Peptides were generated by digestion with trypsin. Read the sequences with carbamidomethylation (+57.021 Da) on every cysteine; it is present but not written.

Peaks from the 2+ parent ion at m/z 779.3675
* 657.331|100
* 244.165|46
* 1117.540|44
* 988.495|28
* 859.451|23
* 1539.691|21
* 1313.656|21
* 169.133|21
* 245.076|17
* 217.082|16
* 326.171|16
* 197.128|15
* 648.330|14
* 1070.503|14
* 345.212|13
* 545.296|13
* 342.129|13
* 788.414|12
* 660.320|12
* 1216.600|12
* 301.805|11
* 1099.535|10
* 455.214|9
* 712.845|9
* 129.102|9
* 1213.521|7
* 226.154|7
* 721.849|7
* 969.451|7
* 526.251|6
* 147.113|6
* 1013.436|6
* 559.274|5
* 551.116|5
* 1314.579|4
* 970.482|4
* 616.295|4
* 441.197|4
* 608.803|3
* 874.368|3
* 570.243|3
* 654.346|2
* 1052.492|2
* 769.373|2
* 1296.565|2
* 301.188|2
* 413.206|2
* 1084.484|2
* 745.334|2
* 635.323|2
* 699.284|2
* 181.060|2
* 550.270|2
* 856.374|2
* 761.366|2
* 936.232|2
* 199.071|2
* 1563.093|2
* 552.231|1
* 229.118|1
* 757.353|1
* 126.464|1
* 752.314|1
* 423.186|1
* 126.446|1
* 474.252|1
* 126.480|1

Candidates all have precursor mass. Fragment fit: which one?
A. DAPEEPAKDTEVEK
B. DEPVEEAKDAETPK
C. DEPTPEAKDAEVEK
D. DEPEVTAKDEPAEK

Choose B, DEPVEEAKDAETPK. The b and y ions that match come to 2 for A, 25 for B, 8 for C and 10 for D.

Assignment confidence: very strong, 99%
Peaks accounted for: 129.102: y1-H2O, 147.113: y1, 169.133: internal-PV-CO, 197.128: internal-PV, 217.082: a2, 226.154: y2-H2O, 229.118: internal-VE, 244.165: y2, 245.076: b2, 326.171: internal-EPV, 342.129: b3, 345.212: y3, 413.206: a4, 423.186: b4-H2O, 441.197: b4, 455.214: internal-EPVE, 474.252: y4, 526.251: internal-PVEEA, 545.296: y5, 550.270: y10-H2O(2+), 552.231: b5-H2O, 559.274: y10(2+), 570.243: b5, 608.803: y11(2+), 648.330: y12-H2O(2+), 654.346: internal-PVEEAK, 657.331: y12(2+), 660.320: y6, 699.284: b6, 712.845: y13-H2O(2+), 721.849: y13(2+), 752.314: b7-H2O, 788.414: y7, 859.451: y8, 970.482: y9-H2O, 988.495: y9, 1013.436: b9, 1084.484: b10, 1099.535: y10-H2O, 1117.540: y10, 1213.521: b11, 1216.600: y11, 1296.565: b12-H2O, 1313.656: y12, 1314.579: b12